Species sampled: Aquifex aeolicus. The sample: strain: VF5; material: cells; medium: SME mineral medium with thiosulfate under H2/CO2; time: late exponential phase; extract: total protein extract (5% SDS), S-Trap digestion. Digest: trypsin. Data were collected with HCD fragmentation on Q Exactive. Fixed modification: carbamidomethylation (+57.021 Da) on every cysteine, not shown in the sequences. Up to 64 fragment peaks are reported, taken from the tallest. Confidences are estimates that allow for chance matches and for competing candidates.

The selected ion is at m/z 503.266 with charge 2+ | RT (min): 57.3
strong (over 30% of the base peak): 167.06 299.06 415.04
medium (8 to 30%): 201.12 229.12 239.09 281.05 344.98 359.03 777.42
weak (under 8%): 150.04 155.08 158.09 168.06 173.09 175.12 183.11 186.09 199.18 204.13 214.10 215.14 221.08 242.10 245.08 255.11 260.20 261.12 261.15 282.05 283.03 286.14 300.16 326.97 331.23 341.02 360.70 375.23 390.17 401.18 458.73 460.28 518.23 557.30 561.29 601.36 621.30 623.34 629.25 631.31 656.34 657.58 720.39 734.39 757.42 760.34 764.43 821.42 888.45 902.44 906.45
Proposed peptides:
#1 VEGPYEALK (firm, 99%)
Modifications: none | Molecular formula: C46H72N10O15 | Calculated monoisotopic mass: 1004.5179 Da | Backbone bonds with an ion: 7 of 8 | Protein: Uncharacterized protein aq_171 (aq_171, O66558) | Location: 155-163 | Species: Aquifex aeolicus | Residues whose order the peaks leave open: L8-K9
Peak labels: 201.12 a2; 229.12 b2; 260.20 y2; 286.14 b3; 331.23 y3; 360.70 y6^2; 460.28 y4; 623.34 y5; 720.39 y6; 777.42 y7; 888.45 y8-H2O; 906.45 y8